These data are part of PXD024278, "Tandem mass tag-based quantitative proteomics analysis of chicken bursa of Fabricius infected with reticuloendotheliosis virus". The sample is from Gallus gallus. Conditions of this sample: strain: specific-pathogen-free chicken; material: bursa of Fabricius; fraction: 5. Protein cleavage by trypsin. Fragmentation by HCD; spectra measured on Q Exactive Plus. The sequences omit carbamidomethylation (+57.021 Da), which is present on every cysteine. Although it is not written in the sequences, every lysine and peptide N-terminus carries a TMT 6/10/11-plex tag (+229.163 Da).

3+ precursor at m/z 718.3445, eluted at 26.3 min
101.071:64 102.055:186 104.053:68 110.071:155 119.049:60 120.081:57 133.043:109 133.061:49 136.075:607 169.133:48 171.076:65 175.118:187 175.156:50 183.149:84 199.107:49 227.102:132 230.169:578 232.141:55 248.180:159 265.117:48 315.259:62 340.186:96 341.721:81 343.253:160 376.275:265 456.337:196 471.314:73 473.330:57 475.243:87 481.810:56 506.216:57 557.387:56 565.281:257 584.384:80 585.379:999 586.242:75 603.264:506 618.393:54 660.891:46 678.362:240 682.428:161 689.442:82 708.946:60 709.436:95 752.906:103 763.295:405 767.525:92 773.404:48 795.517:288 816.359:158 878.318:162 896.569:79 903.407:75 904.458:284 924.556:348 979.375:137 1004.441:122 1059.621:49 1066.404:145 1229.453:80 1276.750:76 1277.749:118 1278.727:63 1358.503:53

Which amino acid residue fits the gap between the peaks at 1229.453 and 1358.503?
The gap equals 129.050 and corresponds to glutamate (E), which has a residue mass of 129.043.

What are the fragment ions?
175.118,y1 +R
232.141,y2 +G
506.216,y4 +NC
603.264,y5 +P
763.295,y6 +C
878.318,y7 +D
979.375,y8 +T
1066.404,y9 +S
1229.453,y10 +Y
1358.503,y11 +E
343.253,b1 +L
456.337,b2 +L
585.379,b3 +E
682.428,b4 +P
795.517,b5 +I
924.556,b6 +E
586.242,y5-NH3
315.259,a1
557.387,a3
767.525,a5
896.569,a6
199.107,int EP-CO
227.102,int EP
340.186,int LEP
102.055,imm E
133.043,imm C(cam)
136.075,imm Y
230.169,whole tag

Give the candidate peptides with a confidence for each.
1. LLEPIEYSTDCPNCGR: 0.99

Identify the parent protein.
Sentrin-specific protease 6 (SENP6, A0A8V0XL74), residues 236 to 251 (other genes whose proteins hold it: 1).